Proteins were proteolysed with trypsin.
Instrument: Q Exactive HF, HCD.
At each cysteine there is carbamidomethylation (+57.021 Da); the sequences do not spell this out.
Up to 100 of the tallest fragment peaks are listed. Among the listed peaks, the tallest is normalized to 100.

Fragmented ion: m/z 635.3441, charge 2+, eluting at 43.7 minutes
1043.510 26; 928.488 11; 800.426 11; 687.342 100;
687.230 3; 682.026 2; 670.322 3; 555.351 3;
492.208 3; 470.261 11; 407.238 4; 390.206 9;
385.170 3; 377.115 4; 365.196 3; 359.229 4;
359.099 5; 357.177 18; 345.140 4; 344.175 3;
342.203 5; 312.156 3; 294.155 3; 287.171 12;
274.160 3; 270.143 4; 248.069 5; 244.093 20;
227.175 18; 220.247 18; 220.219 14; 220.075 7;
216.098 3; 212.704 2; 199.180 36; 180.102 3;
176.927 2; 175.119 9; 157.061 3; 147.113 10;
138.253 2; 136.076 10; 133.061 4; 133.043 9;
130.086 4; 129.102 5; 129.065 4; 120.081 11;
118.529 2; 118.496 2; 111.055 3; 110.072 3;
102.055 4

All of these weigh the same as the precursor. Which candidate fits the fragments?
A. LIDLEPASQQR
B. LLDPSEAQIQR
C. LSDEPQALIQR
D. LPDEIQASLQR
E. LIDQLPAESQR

E: LIDQLPAESQR.

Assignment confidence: confident, 99%
Identified fragments:
175.12  y1
390.21  y3
687.34  y6
344.18  y6(2+)
800.43  y7
928.49  y8
1043.51  y9
227.18  b2
342.20  b3
470.26  b4
670.32  y6-NH3
199.18  a2
216.10  int SQ
244.09  int DQ
345.14  int ESQ
357.18  int IDQ
385.17  int PAES
102.06  imm. E